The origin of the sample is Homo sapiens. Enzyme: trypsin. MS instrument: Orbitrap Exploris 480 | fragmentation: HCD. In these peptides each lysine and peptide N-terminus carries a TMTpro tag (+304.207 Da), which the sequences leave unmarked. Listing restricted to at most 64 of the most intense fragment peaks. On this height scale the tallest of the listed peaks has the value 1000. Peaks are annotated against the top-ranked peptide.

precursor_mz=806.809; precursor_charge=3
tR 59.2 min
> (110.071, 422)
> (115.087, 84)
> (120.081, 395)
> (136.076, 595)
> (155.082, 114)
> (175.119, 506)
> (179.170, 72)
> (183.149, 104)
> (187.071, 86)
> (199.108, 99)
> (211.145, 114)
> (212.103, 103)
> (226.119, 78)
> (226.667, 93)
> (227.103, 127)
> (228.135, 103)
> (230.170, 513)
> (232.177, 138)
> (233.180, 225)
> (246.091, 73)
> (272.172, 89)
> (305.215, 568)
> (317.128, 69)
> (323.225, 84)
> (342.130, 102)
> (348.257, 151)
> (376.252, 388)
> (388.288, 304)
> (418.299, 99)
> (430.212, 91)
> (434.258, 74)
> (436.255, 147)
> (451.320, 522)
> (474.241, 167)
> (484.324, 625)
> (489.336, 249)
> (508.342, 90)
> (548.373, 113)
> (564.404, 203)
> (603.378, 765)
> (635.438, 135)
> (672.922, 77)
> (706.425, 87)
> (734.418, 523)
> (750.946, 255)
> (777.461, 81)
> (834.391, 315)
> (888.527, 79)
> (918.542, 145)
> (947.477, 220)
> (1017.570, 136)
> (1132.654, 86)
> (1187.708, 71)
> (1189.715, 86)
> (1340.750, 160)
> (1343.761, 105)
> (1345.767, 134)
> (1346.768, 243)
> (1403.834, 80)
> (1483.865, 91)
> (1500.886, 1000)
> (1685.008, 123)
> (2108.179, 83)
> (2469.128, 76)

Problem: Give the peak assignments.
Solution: 120.08 [immonium F], 175.12 [y1], 212.10 [PGG internal], 305.22 [intact tag], 317.13 [NMA internal], 348.26 [a1], 376.25 [b1], 430.21 [LNMA internal], 484.32 [y4], 489.34 [b2], 603.38 [b3], 706.43 [a4], 734.42 [b4], 750.95 [y11++], 888.53 [PGGPKF internal], 918.54 [b6], 1403.83 [y10], 1483.87 [y11-NH3], 1500.89 [y11], 1685.01 [y13]

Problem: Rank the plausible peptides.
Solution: ALNMAIPGGPKFEPLVR - almost certain, 99%

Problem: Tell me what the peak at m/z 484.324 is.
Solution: At m/z 484.324 the ion is y4, which denotes the last 4 residues (PLVR), charge 1+.

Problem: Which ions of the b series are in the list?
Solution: b1, b2, b3, b4 and b6.

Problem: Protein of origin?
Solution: Pre-mRNA-processing-splicing factor 8 (PRPF8, Q6P2Q9), residues 268 to 284.

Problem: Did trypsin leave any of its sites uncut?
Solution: missed=1; after K11.